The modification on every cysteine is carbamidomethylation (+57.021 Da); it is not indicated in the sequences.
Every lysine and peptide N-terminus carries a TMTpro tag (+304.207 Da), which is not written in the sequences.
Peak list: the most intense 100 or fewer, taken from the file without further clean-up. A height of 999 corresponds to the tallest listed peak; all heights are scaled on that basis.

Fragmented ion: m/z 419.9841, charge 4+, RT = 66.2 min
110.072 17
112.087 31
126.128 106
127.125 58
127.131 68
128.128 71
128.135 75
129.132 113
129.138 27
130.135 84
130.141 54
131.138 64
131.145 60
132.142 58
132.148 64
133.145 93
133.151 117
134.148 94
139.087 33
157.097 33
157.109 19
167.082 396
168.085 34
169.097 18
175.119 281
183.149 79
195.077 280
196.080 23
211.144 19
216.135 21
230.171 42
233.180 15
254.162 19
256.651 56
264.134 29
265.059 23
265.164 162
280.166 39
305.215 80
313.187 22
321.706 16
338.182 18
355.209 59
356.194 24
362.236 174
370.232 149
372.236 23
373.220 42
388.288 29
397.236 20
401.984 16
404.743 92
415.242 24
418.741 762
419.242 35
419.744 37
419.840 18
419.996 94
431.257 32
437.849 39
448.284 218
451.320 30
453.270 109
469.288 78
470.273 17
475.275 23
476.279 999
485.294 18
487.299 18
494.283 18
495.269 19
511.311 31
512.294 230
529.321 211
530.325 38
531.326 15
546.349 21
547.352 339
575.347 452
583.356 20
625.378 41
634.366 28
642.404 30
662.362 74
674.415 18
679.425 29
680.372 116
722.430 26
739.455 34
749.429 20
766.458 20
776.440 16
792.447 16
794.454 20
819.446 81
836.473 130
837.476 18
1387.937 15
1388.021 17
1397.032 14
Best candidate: GNVVPS[+79.9663]PLPTRR
Certainty: 99%
Molecular formula: C64[13C]7H123N20[15N]2O22P
Mass error: -1.3 ppm
Explained intensity: 63%
Backbone bonds with an ion: 8 of 11
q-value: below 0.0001
Protein: Calcium-regulated heat-stable protein 1 (CARHSP1, Q9Y2V2)
Position in protein: 36-47
Species: Homo sapiens
Order not fixed by the main ion series: P5-S6, P9-R11
Marked peaks: 112.087 is immonium R-NH3; 126.128 is tag reporter; 127.125 is tag reporter; 127.131 is tag reporter; 128.128 is tag reporter; 128.135 is tag reporter; 129.132 is tag reporter; 129.138 is tag reporter; 130.135 is tag reporter; 130.141 is tag reporter; 131.138 is tag reporter; 131.145 is tag reporter; 132.142 is tag reporter; 132.148 is tag reporter; 133.145 is tag reporter; 133.151 is tag reporter; 134.148 is tag reporter; 157.109 is y1-H2O; 175.119 is y1; 183.149 is internal PL-CO; 211.144 is internal PL; 256.651 is y4-NH3^2+; 265.059 is internal PS[+79.9663]; 265.164 is y4^2+; 305.215 is whole tag; 313.187 is internal NVV; 321.706 is y5^2+; 355.209 is internal PTR; 362.236 is b1; 370.232 is y6^2+; 404.743 is y7-H3PO4^2+; 415.242 is y3-NH3; 448.284 is a2; 453.270 is y8-H3PO4^2+; 476.279 is b2; 511.311 is y4-H2O; 512.294 is y4-NH3; 529.321 is y4; 530.325 is y4 M+1; 531.326 is y4 M+2; 547.352 is a3; 575.347 is b3; 625.378 is y5-NH3; 642.404 is y5; 674.415 is b4; 722.430 is y6-NH3; 739.455 is y6

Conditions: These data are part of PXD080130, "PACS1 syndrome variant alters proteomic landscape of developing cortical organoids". In terms of species, the sample is from Homo sapiens. Experimental condition: material: cortical organoids. Protease used: trypsin. Acquisition: HCD on Orbitrap Fusion Lumos.